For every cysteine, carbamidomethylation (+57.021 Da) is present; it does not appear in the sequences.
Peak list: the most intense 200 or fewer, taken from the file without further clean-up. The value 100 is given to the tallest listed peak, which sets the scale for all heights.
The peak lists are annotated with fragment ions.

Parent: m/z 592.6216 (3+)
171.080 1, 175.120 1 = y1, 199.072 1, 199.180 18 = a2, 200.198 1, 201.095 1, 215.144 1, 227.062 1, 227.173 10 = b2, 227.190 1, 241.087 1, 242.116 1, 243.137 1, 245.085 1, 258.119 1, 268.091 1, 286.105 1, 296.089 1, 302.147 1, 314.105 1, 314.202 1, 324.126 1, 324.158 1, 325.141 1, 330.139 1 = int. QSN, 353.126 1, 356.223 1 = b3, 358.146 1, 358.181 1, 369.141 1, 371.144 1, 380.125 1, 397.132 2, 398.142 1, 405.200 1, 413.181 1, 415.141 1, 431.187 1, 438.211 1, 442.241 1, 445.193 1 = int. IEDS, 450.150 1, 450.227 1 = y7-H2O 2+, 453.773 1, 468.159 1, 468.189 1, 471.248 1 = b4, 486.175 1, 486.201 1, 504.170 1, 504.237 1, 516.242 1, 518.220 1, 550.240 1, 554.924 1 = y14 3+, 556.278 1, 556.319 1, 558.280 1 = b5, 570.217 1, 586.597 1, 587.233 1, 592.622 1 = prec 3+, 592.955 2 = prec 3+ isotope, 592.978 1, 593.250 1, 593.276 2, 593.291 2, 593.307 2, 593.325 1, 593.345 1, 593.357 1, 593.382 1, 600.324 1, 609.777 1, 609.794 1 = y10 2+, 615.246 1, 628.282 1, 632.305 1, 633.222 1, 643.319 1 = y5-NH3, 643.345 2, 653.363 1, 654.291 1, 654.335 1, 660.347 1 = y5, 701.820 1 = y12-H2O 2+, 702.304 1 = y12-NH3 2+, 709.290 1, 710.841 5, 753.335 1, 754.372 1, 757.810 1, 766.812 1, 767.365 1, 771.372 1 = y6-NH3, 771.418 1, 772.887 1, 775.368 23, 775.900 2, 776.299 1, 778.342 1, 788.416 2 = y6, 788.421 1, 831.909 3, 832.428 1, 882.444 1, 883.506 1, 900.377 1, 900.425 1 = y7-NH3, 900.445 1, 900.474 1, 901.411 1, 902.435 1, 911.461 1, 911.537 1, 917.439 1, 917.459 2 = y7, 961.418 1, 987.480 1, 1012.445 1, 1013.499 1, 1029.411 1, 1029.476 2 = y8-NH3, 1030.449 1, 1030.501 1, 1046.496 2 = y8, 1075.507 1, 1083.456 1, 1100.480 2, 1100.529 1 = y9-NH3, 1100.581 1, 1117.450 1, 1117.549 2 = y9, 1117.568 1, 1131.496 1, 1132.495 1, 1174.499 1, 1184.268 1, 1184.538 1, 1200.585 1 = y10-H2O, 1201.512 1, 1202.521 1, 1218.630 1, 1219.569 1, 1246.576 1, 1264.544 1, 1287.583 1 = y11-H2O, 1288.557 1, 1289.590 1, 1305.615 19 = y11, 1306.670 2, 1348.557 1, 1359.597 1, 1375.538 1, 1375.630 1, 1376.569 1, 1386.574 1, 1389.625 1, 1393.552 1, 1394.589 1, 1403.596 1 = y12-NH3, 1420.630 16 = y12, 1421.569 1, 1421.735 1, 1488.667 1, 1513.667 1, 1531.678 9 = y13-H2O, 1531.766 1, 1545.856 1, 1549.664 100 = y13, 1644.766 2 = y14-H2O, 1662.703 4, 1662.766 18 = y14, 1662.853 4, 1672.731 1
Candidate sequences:
* IIEDSTAEEQSNQRR (99%)
Modified residues: none; Molecular formula: C70H118N24O30; Mass error: -0.9 ppm; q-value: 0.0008; Taxon: Penaeus vannamei; Order not fixed by the main ion series: S11-R14

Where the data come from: The sample comes from Penaeus vannamei. Proteolysis was carried out with trypsin. MS used: TripleTOF 5600.